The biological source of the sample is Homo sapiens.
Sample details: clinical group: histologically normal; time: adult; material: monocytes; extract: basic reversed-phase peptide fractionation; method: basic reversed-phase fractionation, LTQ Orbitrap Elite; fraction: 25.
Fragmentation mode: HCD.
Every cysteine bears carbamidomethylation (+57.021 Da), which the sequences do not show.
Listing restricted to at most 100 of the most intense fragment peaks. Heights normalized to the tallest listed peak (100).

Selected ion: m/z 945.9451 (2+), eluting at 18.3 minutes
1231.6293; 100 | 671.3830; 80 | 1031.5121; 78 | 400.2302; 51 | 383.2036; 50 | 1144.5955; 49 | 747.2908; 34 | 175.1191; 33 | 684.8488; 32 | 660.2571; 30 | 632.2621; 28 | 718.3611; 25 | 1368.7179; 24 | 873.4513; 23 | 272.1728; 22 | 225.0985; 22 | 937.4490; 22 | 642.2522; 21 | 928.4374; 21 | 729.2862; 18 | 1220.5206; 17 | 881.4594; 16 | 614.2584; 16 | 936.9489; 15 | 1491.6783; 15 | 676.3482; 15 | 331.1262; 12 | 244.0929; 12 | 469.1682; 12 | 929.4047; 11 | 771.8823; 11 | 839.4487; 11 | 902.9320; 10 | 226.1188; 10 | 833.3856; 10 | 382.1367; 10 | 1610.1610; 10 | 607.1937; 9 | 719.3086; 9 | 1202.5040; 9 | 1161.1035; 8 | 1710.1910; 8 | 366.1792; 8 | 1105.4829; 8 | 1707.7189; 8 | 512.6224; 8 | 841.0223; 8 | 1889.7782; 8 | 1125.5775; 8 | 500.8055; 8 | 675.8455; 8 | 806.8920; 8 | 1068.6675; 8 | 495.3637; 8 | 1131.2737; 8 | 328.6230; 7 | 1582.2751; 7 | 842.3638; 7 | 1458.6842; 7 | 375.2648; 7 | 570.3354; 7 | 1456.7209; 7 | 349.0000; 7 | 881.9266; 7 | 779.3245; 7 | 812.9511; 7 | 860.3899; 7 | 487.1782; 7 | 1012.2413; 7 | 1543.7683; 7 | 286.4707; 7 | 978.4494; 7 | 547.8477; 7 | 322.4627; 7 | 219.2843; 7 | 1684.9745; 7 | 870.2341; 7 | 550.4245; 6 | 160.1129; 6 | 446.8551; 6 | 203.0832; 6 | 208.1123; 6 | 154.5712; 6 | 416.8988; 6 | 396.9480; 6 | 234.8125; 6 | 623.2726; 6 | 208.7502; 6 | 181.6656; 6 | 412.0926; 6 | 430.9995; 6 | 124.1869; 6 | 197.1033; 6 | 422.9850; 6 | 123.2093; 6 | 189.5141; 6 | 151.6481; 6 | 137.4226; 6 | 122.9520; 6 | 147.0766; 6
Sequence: SSSSSSHSLSASDTGLPQR - firm, 99%
PTMs: none; Chemical formula: C74H123N25O33; Error: +2.2 ppm; From protein: 3-phosphoinositide-dependent protein kinase 1 (PDPK1, O15530); Precursor neutral mass: 1889.876 Da; Stretches of unproven order: S10-A11, G15-L16, P17-Q18
Ion assignments:
* 147.0766 = a2
* 175.1191 = y1
* 197.1033 = SH-CO internal
* 225.0985 = SH internal
* 226.1188 = PQ internal
* 244.0929 = b3-H2O
* 331.1262 = b4-H2O
* 383.2036 = y3-NH3
* 400.2302 = y3
* 570.3354 = y5
* 632.2621 = a7
* 642.2522 = b7-H2O
* 660.2571 = b7
* 671.3830 = y6
* 675.8455 = y13-H2O++
* 684.8488 = y13++
* 729.2862 = b8-H2O
* 747.2908 = b8
* 771.8823 = y15++
* 806.8920 = y16-NH3++
* 842.3638 = b9-H2O
* 873.4513 = y8
* 929.4047 = b10-H2O
* 936.9489 = prec-H2O++
* 937.4490 = prec-H2O++ isotope
* 1031.5121 = y10
* 1105.4829 = b12
* 1144.5955 = y11
* 1202.5040 = b13-H2O
* 1231.6293 = y12